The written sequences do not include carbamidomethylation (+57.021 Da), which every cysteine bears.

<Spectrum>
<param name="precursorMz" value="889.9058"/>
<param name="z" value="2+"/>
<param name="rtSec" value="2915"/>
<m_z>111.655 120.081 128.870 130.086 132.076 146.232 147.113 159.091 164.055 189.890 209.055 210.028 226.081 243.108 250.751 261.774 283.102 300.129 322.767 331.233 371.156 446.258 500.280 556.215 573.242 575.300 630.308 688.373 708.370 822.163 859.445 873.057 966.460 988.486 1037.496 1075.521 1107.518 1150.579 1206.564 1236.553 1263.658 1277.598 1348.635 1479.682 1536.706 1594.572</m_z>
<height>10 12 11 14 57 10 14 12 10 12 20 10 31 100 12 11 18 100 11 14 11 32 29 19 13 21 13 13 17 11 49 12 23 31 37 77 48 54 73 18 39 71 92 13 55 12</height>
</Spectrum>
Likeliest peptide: NQGMAAMSEGNLEDAIK (prob. 99%)
Chemical formula: C71H119N21O28S2 | Calculated mass: 1777.7975 Da | Precursor error: -0.2 ppm | Intensity explained: 61% | Cleavages seen: 12 of 16 | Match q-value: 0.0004
Explained peaks: 243.108 is b2, 300.129 is b3, 1348.635 is y13, 1075.521 is y10, 1206.564 is y11, 1277.598 is y12, 1536.706 is y15, 859.445 is y8, 446.258 is y4, 226.081 is b2-NH3, 988.486 is y9, 575.300 is y5, 556.215 is b6-NH3, 283.102 is b3-NH3, 331.233 is y3, 147.113 is y1, 130.086 is y1-NH3, 573.242 is b6, 1479.682 is y14
Likely also present: DSSVQILAEEAHPLDR, 2+, precursor 890.45. Ions: 500.280 is y4, 630.308 is b6, 966.460 is y8, 1037.496 is y9, 1150.579 is y10, 1263.658 is y11

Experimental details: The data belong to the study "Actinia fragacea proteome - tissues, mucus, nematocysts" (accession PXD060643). The sample comes from Actinia fragacea. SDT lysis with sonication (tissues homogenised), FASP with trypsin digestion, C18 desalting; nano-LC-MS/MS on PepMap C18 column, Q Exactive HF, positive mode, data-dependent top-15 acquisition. Recorded for this sample: extract: SDT buffer protein extract, trypsin digest. For digestion, trypsin was used. These spectra were measured on Q Exactive HF.